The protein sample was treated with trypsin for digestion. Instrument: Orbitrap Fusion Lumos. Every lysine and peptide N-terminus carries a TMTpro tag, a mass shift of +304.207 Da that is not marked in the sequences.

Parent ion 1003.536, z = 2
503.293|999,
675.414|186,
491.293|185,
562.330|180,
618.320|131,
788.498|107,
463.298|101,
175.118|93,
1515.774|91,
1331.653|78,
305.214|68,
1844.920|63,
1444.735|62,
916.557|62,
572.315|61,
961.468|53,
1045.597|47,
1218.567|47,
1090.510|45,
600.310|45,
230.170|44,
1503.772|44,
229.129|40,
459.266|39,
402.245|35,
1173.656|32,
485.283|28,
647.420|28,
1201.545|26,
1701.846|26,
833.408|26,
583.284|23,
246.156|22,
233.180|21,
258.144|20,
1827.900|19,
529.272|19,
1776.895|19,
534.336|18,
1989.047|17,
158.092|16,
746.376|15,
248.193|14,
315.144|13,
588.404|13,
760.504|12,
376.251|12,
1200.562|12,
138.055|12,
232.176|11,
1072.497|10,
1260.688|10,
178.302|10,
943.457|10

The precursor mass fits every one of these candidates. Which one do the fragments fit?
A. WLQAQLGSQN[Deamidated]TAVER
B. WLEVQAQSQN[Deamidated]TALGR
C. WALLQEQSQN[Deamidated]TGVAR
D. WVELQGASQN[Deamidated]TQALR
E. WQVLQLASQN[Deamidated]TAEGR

C; WALLQEQSQN[Deamidated]TGVAR. Ion types: b and y; matched: 3 for A, 3 for B, 22 for C, 3 for D and 3 for E.

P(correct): 99%
Labelled peaks:
| m/z | ion |
|---|---|
| 175.118 | y1 |
| 246.156 | y2 |
| 402.245 | y4 |
| 503.293 | y5 |
| 618.320 | y6 |
| 746.376 | y7 |
| 833.408 | y8 |
| 961.468 | y9 |
| 1090.510 | y10 |
| 1218.567 | y11 |
| 1331.653 | y12 |
| 1444.735 | y13 |
| 1515.774 | y14 |
| 491.293 | b1 |
| 562.330 | b2 |
| 675.414 | b3 |
| 788.498 | b4 |
| 916.557 | b5 |
| 1045.597 | b6 |
| 1173.656 | b7 |
| 1260.688 | b8 |
| 1503.772 | b10 |
| 158.092 | y1-NH3 |
| 229.129 | y2-NH3 |
| 485.283 | y5-H2O |
| 600.310 | y6-H2O |
| 943.457 | y9-H2O |
| 1072.497 | y10-H2O |
| 1200.562 | y11-H2O |
| 1201.545 | y11-NH3 |
| 463.298 | a1 |
| 534.336 | a2 |
| 647.420 | a3 |
| 760.504 | a4 |
| 258.144 | internal TGV |
| 305.214 | cleaved tag |